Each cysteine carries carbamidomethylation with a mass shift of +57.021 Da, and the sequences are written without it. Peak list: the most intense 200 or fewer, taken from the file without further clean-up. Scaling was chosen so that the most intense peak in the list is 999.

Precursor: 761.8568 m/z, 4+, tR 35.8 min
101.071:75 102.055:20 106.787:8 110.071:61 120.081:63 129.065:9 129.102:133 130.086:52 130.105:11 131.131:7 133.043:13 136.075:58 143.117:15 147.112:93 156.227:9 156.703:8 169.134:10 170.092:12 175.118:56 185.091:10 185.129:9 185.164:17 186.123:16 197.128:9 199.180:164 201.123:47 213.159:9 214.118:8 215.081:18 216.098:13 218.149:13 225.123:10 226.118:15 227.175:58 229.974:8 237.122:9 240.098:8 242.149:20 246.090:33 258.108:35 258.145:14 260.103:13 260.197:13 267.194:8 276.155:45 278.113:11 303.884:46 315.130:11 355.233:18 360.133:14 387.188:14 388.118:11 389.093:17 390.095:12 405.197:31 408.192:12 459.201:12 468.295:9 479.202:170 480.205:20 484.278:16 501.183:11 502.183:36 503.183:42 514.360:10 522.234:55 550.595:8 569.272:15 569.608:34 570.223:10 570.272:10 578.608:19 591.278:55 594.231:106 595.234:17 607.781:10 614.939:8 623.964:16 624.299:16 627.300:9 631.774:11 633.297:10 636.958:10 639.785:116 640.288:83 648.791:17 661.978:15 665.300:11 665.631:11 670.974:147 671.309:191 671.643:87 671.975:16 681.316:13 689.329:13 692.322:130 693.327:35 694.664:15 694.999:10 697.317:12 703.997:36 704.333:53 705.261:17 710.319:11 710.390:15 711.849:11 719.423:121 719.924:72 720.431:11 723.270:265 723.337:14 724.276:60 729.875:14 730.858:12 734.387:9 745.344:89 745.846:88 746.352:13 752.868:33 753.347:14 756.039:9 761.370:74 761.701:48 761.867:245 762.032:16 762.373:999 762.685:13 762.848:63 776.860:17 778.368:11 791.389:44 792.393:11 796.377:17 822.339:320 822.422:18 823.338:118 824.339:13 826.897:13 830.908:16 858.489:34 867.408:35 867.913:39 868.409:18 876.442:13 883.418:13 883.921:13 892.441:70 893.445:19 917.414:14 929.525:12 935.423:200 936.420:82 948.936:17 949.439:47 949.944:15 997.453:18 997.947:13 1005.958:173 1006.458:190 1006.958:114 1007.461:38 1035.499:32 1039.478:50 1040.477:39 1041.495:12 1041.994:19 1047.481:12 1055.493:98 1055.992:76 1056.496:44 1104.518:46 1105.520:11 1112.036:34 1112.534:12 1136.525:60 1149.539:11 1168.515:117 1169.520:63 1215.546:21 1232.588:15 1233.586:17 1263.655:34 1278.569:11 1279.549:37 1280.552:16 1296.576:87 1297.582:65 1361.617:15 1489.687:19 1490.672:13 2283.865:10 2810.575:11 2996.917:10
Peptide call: NMNVHSLPHGHHQPFYNVLVEDGSCR
Reliability: confident, 99%
Modified residues: only the fixed ones
Formula: C131H194N42O39S2
Precursor error: +1.7 ppm
Intensity explained: 44%
Bonds covered: 15 of 25
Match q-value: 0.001
Protein match: F-box only protein 21 (FBXO21, O94952)
Residues: 536-561
Protein's organism: Homo sapiens
Observed mass: 3043.398 Da
Residues whose order the peaks leave open: N1-M2, H5-L7, P8-H12, P14-F15, G23-C25
Matched peaks: 101.071 is imm(Q) | 102.055 is imm(E) | 110.071 is imm(H) | 120.081 is imm(F) | 133.043 is imm(C(cam)) | 136.075 is imm(Y) | 175.118 is y1 | 185.164 is internal VL-CO | 186.123 is internal NV-CO | 201.123 is internal SL | 213.159 is internal VL | 214.118 is internal NV | 226.118 is internal QP | 246.090 is b2 | 278.113 is internal YN | 360.133 is b3 | 408.192 is internal PFY | 459.201 is b4 | 479.202 is y4 | 480.205 is y4 M+1 | 522.234 is internal PFYN | 578.608 is b15(3+) | 594.231 is y5 | 595.234 is y5 M+1 | 670.974 is b17(3+) | 671.309 is b17(3+) M+1 | 671.643 is b17(3+) M+2 | 671.975 is b17(3+) M+3 | 681.316 is b12(2+) | 703.997 is b18(3+) | 704.333 is b18(3+) M+1 | 705.261 is y6-H2O | 723.270 is y6 | 724.276 is y6 M+1 | 734.387 is internal PFYNVL | 745.344 is b13(2+) | 745.846 is b13(2+) M+1 | 746.352 is b13(2+) M+2 | 778.368 is y13(2+) | 796.377 is b7 | 822.339 is y7 | 823.338 is y7 M+1 | 824.339 is y7 M+2 | 867.408 is b15(2+) | 867.913 is b15(2+) M+1 | 868.409 is b15(2+) M+2 | 917.414 is y8-H2O | 935.423 is y8 | 936.420 is y8 M+1 | 948.936 is b16(2+) | 997.453 is b17-NH3(2+) | 997.947 is b17-NH3(2+) M+1 | 1005.958 is b17(2+) | 1006.458 is b17(2+) M+1 | 1006.958 is b17(2+) M+2 | 1007.461 is b17(2+) M+3 | 1055.493 is b18(2+) | 1055.992 is b18(2+) M+1 | 1056.496 is b18(2+) M+2 | 1112.036 is b19(2+) | 1112.534 is b19(2+) M+1 | 1361.617 is b12 | 1489.687 is b13

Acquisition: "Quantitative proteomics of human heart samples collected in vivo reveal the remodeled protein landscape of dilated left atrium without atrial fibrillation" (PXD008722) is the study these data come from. The sample was sourced from Homo sapiens. Recorded for this sample: material: right atrium biopsy; clinical group: mitral valve regurgitation; fraction: 2. Proteolytic enzyme: trypsin. Measured on Q Exactive (HCD).